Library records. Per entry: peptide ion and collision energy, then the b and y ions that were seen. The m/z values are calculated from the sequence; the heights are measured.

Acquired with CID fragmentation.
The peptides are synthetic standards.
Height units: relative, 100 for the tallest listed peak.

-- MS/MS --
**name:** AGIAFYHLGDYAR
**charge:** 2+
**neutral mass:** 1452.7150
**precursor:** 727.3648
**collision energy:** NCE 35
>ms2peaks
242.150(4%) "b3"
246.156(1%) "y2"
313.187(5%) "b4"
409.219(41%) "y3"
416.209(10%) "y7(2+)"
437.235(1%) "b8(2+)"
460.255(6%) "b5"
497.741(8%) "y8(2+)"
523.259(1%) "b10(2+)"
524.246(9%) "y4"
571.275(22%) "y9(2+)"
581.268(67%) "y5"
604.790(1%) "b11(2+)"
606.793(45%) "y10(2+)"
623.319(8%) "b6"
640.309(1%) "b12(2+)"
691.846(10%) "y12(2+)"
694.352(53%) "y6"
760.378(28%) "b7"
831.411(100%) "y7"
873.462(42%) "b8"
930.483(7%) "b9"
994.474(85%) "y8"
1045.510(39%) "b10"
1141.542(39%) "y9"
1208.573(3%) "b11"
1212.580(14%) "y10"
1279.611(6%) "b12"
1325.664(1%) "y11"
1382.685(1%) "y12"

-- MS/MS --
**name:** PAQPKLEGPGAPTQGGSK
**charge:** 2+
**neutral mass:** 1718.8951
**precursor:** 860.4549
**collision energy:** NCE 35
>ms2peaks
291.166(2%) "y3"
297.156(18%) "b3"
348.188(7%) "y4"
394.208(3%) "b4"
450.233(3%) "y10(2+)"
476.246(6%) "y5"
488.267(1%) "b10(2+)"
522.303(8%) "b5"
543.265(1%) "y12(2+)"
572.311(1%) "b12(2+)"
577.294(3%) "y6"
635.388(13%) "b6"
663.854(7%) "y14(2+)"
674.347(68%) "y7"
686.865(1%) "b14(2+)"
712.381(69%) "y15(2+)"
715.375(2%) "b15(2+)"
743.886(3%) "b16(2+)"
745.384(12%) "y8"
764.430(57%) "b7"
776.410(10%) "y16(2+)"
787.402(8%) "b17(2+)"
802.405(6%) "y9"
811.928(9%) "y17(2+)"
821.452(20%) "b8"
899.458(36%) "y10"
918.504(2%) "b9"
956.480(100%) "y11"
975.526(6%) "b10"
1046.563(44%) "b11"
1085.522(41%) "y12"
1143.616(2%) "b12"
1198.606(35%) "y13"
1244.663(7%) "b13"
1326.701(4%) "y14"
1372.722(8%) "b14"
1423.754(76%) "y15"
1429.743(4%) "b15"
1486.765(5%) "b16"
1551.812(1%) "y16"
1573.797(1%) "b17"
1622.850(1%) "y17"

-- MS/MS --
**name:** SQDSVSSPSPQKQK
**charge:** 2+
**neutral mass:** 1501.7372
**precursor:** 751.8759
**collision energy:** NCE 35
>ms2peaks
216.098(2%) "b2"
275.171(5%) "y2"
331.125(7%) "b3"
403.266(6%) "y3"
418.157(6%) "b4"
493.767(8%) "y9(2+)"
517.225(13%) "b5"
531.325(5%) "y4"
543.301(3%) "y10(2+)"
586.817(81%) "y11(2+)"
604.257(14%) "b6"
628.378(39%) "y5"
644.331(28%) "y12(2+)"
678.823(14%) "b13(2+)"
691.289(20%) "b7"
708.360(32%) "y13(2+)"
715.410(27%) "y6"
788.342(5%) "b8"
812.462(77%) "y7"
875.374(3%) "b9"
899.495(33%) "y8"
972.427(2%) "b10"
986.527(100%) "y9"
1085.595(8%) "y10"
1100.485(6%) "b11"
1172.627(11%) "y11"
1228.580(17%) "b12"
1287.654(16%) "y12"
1356.639(15%) "b13"

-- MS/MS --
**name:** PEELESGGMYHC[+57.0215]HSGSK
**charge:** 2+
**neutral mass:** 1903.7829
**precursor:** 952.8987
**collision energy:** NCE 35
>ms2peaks
291.166(4%) "y3"
356.145(22%) "b3"
378.198(16%) "y4"
469.229(14%) "b4"
488.209(1%) "y8(2+)"
515.257(15%) "y5"
582.240(1%) "y10(2+)"
598.272(17%) "b5"
610.750(1%) "y11(2+)"
615.758(1%) "b11(2+)"
654.266(9%) "y12(2+)"
675.288(40%) "y6"
685.304(9%) "b6"
718.788(8%) "y13(2+)"
742.325(5%) "b7"
775.330(27%) "y14(2+)"
799.347(10%) "b8"
807.819(8%) "b14(2+)"
812.347(65%) "y7"
836.330(13%) "b15(2+)"
839.851(62%) "y15(2+)"
879.846(67%) "b16(2+)"
904.372(42%) "y16(2+)"
930.387(18%) "b9"
975.410(54%) "y8"
1093.451(16%) "b10"
1106.451(16%) "y9"
1163.472(25%) "y10"
1220.494(59%) "y11"
1230.510(48%) "b11"
1307.526(100%) "y12"
1390.540(18%) "b12"
1436.568(40%) "y13"
1527.599(21%) "b13"
1549.652(17%) "y14"
1614.631(13%) "b14"
1671.653(2%) "b15"
1678.695(7%) "y15"
1758.685(1%) "b16"

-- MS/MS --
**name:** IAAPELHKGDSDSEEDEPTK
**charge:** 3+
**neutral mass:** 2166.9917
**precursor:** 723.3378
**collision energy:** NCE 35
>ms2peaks
248.160(1%) "y2"
256.166(3%) "b3"
295.145(1%) "y5(2+)"
345.213(5%) "y3"
353.218(1%) "b4"
366.706(1%) "b7(2+)"
424.188(1%) "y7(2+)"
459.264(1%) "b9(2+)"
467.704(1%) "y8(2+)"
474.256(7%) "y4"
482.261(1%) "b5"
516.777(4%) "b10(2+)"
560.293(1%) "b11(2+)"
568.733(1%) "y10(2+)"
589.283(3%) "y5"
595.345(1%) "b6"
617.807(4%) "b12(2+)"
626.247(2%) "y11(2+)"
654.757(1%) "y12(2+)"
718.325(1%) "y6"
732.404(1%) "b7"
787.334(8%) "y14(2+)"
790.365(1%) "b15(2+)"
843.876(9%) "y15(2+)"
847.879(11%) "b16(2+)"
860.499(1%) "b8"
908.398(5%) "y16(2+)"
912.400(3%) "b17(2+)"
917.520(1%) "b9"
934.400(7%) "y8"
956.924(100%) "y17(2+)"
992.443(42%) "y18(2+)"
1011.450(1%) "b19(2+)"
1027.961(18%) "y19(2+)"
1032.547(1%) "b10"
1049.427(2%) "y9"
1119.579(1%) "b11"
1136.459(4%) "y10"
1234.606(1%) "b12"
1251.486(1%) "y11"
1308.507(3%) "y12"
1321.638(1%) "b13"
1436.602(1%) "y13"
1573.661(1%) "y14"
1694.750(1%) "b16"